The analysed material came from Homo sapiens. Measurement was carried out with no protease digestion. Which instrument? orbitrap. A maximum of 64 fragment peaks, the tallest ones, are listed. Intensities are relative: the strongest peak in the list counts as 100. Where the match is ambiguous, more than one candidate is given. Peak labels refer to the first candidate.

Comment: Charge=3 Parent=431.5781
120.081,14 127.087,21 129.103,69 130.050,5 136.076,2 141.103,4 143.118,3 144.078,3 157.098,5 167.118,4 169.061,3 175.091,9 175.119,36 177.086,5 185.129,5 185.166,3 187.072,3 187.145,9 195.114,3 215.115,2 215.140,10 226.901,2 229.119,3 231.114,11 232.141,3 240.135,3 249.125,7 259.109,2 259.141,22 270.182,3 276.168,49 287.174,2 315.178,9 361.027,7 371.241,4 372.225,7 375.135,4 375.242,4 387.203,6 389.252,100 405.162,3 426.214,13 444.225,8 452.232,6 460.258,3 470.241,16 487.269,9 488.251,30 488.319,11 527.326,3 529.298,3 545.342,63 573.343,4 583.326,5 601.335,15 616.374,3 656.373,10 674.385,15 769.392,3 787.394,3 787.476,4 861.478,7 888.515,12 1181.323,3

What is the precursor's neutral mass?
The calculation (m/z − 1.00728) × 3 returns 1291.712 Da.

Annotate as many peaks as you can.
y1: 175.12
y2: 276.17
y3: 389.25
y4: 488.32
y5: 545.34
y6: 674.39
y7: 787.48
y8: 888.52
y2-NH3: 259.14
y3-H2O: 371.24
y3-NH3: 372.23
y5-H2O: 527.33
y6-H2O: 656.37
y10-H2O^2: 573.34
b2-H2O: 259.11
b3-H2O: 387.20
b4-H2O: 488.25
b5-H2O: 601.34
b7-H2O: 787.39
a2: 249.13
internal GV-CO: 129.10
internal GV: 157.10
internal EG-H2O: 169.06
internal EG: 187.07
internal TL-CO: 187.15
internal TL: 215.14
internal GVI: 270.18
imm. F: 120.08

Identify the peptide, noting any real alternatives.
EFKTLEGVITR, firm